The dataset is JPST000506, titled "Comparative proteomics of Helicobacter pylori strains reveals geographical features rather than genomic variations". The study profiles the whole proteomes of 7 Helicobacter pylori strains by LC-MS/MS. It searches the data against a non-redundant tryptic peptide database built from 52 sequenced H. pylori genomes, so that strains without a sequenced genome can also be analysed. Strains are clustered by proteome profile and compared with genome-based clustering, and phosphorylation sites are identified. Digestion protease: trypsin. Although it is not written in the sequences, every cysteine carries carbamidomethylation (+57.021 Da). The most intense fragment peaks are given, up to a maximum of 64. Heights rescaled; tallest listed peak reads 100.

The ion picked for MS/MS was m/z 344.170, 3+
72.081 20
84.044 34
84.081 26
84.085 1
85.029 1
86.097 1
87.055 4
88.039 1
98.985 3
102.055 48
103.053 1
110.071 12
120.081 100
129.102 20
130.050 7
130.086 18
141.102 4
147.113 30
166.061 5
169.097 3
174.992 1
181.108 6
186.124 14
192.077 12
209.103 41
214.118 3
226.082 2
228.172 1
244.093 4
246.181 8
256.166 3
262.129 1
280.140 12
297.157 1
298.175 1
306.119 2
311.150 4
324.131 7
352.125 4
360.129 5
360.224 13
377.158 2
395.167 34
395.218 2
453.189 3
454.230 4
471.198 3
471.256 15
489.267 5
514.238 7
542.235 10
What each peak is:
immonium V: 72.08
immonium E-H2O: 84.04
immonium K-NH3: 84.08
immonium N: 87.06
immonium D: 88.04
immonium E: 102.06
immonium H: 110.07
immonium F: 120.08
y1-H2O: 129.10
y1-NH3: 130.09
y1: 147.11
a2: 181.11
int(NV-CO): 186.12
b2: 209.10
int(NV): 214.12
int(EN-H2O): 226.08
y2-H2O: 228.17
int(EN): 244.09
y2: 246.18
b3-H2O: 262.13
b3: 280.14
int(HAD): 324.13
y3: 360.22
b4-H2O: 377.16
b4: 395.17
int(HADF): 471.20
y4-H2O: 471.26
y4: 489.27
a5: 514.24
b5: 542.24
Top hit: AHADFENVK
ID confidence: high
Mods: none
Cleavages seen: 7 of 8
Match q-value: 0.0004
Source protein: Protein GrpE (grpE, A0A238GTK1)
Residues: 62-70
Measured neutral mass: 1029.488 Da
Stretches of unproven order: A1-H2